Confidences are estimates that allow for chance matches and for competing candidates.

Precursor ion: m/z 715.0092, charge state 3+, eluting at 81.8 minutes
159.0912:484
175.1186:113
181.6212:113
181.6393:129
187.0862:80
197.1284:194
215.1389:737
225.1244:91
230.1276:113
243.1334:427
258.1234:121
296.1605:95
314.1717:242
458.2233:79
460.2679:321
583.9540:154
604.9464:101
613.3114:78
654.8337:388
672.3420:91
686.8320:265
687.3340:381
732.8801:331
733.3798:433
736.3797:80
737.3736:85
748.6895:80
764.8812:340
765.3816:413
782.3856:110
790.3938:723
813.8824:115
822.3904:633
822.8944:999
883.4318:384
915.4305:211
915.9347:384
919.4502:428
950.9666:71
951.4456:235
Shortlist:
  ELAWN(deam)GVPHYM(ox)RPDVWR, probability 90%
  ELAWN(deam)GVPH(ox)YMRPDVWR, probability 5%
Calculated monoisotopic mass: 2142.0105 Da
Matched intensity: 79%
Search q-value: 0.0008
Taxon: Arabidopsis thaliana
Stretches of unproven order: E1-L2, G6-V7, P8-R12, P13-D14, V15-W16
Annotation, assuming the first:
  175.1186 y1
  460.2679 y3
  672.3420 y5
  686.8320 y10²⁺
  764.8812 y12²⁺
  822.3904 y13²⁺
  915.4305 y14²⁺
  243.1334 b2
  314.1717 b3
  654.8337 y10-CH4SO²⁺
  732.8801 y12-CH4SO²⁺
  790.3938 y13-CH4SO²⁺
  813.8824 y13-NH3²⁺
  883.4318 y14-CH4SO²⁺
  225.1244 b2-H2O
  296.1605 b3-H2O
  215.1389 a2
  159.0912 imm(W)
  687.3340 y10²⁺ M+1
  733.3798 y12-CH4SO²⁺ M+1
  765.3816 y12²⁺ M+1
  822.8944 y13²⁺ M+1
  915.9347 y14²⁺ M+1

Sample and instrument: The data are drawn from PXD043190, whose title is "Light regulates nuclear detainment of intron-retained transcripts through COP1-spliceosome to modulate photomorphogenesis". The biological source of the sample is Arabidopsis thaliana. The sample: genotype: DCS3 overexpression (HA tag); treatment: immunoprecipitation bait DCS3 (HA tag). The digesting enzyme was trypsin. Spectra were acquired by HCD fragmentation; the instrument was Orbitrap Fusion.